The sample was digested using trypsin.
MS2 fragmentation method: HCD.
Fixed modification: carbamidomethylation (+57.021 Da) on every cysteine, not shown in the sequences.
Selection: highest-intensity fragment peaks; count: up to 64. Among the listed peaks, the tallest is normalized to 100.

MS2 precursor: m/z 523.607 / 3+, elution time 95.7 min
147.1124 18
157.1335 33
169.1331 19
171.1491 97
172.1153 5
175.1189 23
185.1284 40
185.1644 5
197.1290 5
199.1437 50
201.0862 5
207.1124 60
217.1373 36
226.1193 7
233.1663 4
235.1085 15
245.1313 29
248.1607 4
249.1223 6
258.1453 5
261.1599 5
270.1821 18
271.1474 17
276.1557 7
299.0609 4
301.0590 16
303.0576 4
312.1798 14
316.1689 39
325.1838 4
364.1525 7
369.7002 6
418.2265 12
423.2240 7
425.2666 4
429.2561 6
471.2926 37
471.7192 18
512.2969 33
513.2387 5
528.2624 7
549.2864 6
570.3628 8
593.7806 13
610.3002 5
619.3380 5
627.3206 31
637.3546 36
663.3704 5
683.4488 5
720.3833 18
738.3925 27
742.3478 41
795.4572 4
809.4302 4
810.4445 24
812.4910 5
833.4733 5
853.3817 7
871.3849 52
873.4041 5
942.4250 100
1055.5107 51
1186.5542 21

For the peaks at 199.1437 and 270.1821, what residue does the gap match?
Gap: 71.0384 | Match: alanine (A) | Residue mass: 71.0371

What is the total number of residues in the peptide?
14 residues.

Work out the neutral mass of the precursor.
1567.799 Da, found by subtracting 1.00728 from the m/z and multiplying the difference by 3.

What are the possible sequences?
VVALMLAEDDSIHR
Conf.: almost certain
Other possibilities: none close

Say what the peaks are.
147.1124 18 ?
157.1335 33 internal-AL-CO
169.1331 19 ?
171.1491 97 a2
172.1153 5 ?
175.1189 23 y1
185.1284 40 internal-AL
185.1644 5 ?
197.1290 5 ?
199.1437 50 b2
201.0862 5 internal-AE
207.1124 60 ?
217.1373 36 internal-LM-CO
226.1193 7 ?
233.1663 4 ?
235.1085 15 ?
245.1313 29 internal-LM
248.1607 4 ?
249.1223 6 ?
258.1453 5 ?
261.1599 5 ?
270.1821 18 b3
271.1474 17 ?
276.1557 7 ?
299.0609 4 ?
301.0590 16 ?
303.0576 4 ?
312.1798 14 y2
316.1689 39 internal-ALM
325.1838 4 ?
364.1525 7 ?
369.7002 6 ?
418.2265 12 ?
423.2240 7 ?
425.2666 4 y3
429.2561 6 internal-ALML
471.2926 37 ?
471.7192 18 y8++
512.2969 33 y4
513.2387 5 ?
528.2624 7 y9++
549.2864 6 ?
570.3628 8 ?
593.7806 13 y10++
610.3002 5 y5-NH3
619.3380 5 ?
627.3206 31 y5
637.3546 36 ?
663.3704 5 ?
683.4488 5 ?
720.3833 18 ?
738.3925 27 ?
742.3478 41 y6
795.4572 4 ?
809.4302 4 ?
810.4445 24 ?
812.4910 5 ?
833.4733 5 ?
853.3817 7 y7-H2O
871.3849 52 y7
873.4041 5 ?
942.4250 100 y8
1055.5107 51 y9
1186.5542 21 y10